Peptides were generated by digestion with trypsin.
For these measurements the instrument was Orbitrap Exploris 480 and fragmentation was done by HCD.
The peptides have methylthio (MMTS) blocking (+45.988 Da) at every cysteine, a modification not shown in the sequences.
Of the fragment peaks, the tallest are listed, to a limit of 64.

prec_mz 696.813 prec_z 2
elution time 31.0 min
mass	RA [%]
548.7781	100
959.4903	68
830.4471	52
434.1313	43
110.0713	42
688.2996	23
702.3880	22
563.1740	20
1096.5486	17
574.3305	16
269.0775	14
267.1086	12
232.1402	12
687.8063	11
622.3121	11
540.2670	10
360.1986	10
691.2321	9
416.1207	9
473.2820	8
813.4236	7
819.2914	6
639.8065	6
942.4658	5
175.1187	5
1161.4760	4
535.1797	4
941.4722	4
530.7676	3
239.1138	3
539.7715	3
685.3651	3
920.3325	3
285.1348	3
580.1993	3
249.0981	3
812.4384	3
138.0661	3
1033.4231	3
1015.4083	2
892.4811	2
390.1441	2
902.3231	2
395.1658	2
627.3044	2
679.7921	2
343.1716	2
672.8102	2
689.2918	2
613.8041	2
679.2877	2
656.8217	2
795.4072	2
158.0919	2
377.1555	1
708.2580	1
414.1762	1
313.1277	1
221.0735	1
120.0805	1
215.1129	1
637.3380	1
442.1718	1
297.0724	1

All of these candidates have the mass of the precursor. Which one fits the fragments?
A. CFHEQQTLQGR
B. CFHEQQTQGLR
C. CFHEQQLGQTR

Which one? A, CFHEQQTLQGR. Matches (b and y ions) = 19 for A, 15 for B and 13 for C.

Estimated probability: 99%
Identified fragments:
548.7781,y9^2+
959.4903,y8
830.4471,y7
434.1313,b3
110.0713,imm. H
688.2996,prec-NH3^2+
702.3880,y6
563.1740,b4
1096.5486,y9
574.3305,y5
269.0775,a2
267.1086,internal HE
232.1402,y2
687.8063,prec-H2O^2+
622.3121,y10^2+
540.2670,y9-NH3^2+
360.1986,y3
691.2321,b5
416.1207,b3-H2O
473.2820,y4
813.4236,y7-NH3
819.2914,b6
942.4658,y8-NH3
175.1187,y1
1161.4760,b9
535.1797,a4
941.4722,y8-H2O
239.1138,internal HE-CO
539.7715,y9-H2O^2+
685.3651,y6-NH3
920.3325,b7
285.1348,internal FH
249.0981,internal HE-H2O
812.4384,y7-H2O
1033.4231,b8
1015.4083,b8-H2O
902.3231,b7-H2O
395.1658,internal HEQ
343.1716,y3-NH3
613.8041,y10-NH3^2+
158.0919,y1-NH3
377.1555,internal HEQ-H2O
414.1762,internal FHE
120.0805,imm. F
215.1129,y2-NH3
297.0724,b2